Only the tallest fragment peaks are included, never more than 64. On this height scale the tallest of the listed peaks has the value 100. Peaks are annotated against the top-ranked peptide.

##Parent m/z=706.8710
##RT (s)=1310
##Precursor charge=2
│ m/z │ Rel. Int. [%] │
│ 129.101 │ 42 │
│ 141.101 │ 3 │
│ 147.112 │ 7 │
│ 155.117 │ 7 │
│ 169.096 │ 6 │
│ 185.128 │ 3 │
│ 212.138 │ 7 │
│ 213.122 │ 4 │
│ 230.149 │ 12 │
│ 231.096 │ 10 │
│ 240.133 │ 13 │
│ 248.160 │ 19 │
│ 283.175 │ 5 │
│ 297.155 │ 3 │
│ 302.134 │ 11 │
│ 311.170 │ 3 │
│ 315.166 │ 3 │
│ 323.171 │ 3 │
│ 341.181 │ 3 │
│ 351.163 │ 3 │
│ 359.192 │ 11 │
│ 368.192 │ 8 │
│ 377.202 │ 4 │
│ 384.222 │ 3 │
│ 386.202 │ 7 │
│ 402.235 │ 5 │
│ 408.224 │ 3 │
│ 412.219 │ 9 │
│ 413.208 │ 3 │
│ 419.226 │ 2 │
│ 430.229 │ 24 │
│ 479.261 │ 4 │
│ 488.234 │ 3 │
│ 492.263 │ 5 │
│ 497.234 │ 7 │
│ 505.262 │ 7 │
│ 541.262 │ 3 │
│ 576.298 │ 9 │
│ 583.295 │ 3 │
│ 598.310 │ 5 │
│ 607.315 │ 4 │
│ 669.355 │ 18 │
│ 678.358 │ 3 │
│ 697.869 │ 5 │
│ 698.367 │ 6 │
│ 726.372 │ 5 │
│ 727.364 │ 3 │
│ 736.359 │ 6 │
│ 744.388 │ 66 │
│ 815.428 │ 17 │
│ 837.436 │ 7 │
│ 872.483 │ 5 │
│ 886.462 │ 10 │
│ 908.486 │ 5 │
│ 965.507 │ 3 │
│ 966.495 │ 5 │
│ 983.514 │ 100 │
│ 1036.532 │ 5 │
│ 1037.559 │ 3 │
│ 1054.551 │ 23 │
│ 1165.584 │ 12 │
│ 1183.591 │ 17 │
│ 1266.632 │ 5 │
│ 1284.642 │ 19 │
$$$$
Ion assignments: y1 +K = 147.112; y2 +T = 248.160; y3 +E = 377.202; y4 +Q = 505.262; y5 +A = 576.298; y7 +PA = 744.388; y8 +A = 815.428; y9 +A = 886.462; y10 +P = 983.514; y10++ = 492.263; y11 +A = 1054.551; y12 +E = 1183.591; y13 +T = 1284.642; b2 +KT = 230.149; b3 +E = 359.192; b4 +A = 430.229; b7 +PAA = 669.355; b9++ +PA = 419.226; b10 +A = 908.486; b11 +Q = 1036.532; b12 +E = 1165.584; b12++ = 583.295; b13 +T = 1266.632; y1-H2O = 129.101; y4-NH3 = 488.234; y7-H2O = 726.372; y7-NH3 = 727.364; y10-H2O = 965.507; y10-NH3 = 966.495; b2-H2O = 212.138; b2-NH3 = 213.122; b3-H2O = 341.181; b4-H2O = 412.219; a4 = 402.235; prec-H2O++ = 697.869; internal-AP-CO = 141.101; internal-AP = 169.096; internal-TE = 231.096; internal-APA = 240.133; internal-TEA = 302.134; internal-APAA = 311.170; internal-PAAQ = 368.192; internal-PAAPA = 408.224; internal-PAAPAA = 479.261; internal-PAAQE = 497.234; prec-H2O++ isotope = 698.367
Candidates, best first:
1. KTEAPAAPAAQETK [0.99]
PTMs: none
Theoretical neutral mass: 1411.7307 Da
Mass error: -2.3 ppm
Matched intensity: 88%
Bonds covered: 12 of 13
Source protein: Brain acid soluble protein 1 (BASP1, P80723)
Protein's organism: Homo sapiens
Neutral mass: 1411.727 Da
Order not shown by the fragments: P8-A9

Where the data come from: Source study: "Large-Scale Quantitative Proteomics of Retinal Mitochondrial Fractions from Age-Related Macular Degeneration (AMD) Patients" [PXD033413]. Taxon: Homo sapiens. Sample conditions: material: retinal pigment epithelium, organelle-enriched fraction; clinical group: early AMD (Minnesota Grading System stage 2). Proteolysis was carried out with trypsin. The instrument was Orbitrap Fusion Lumos.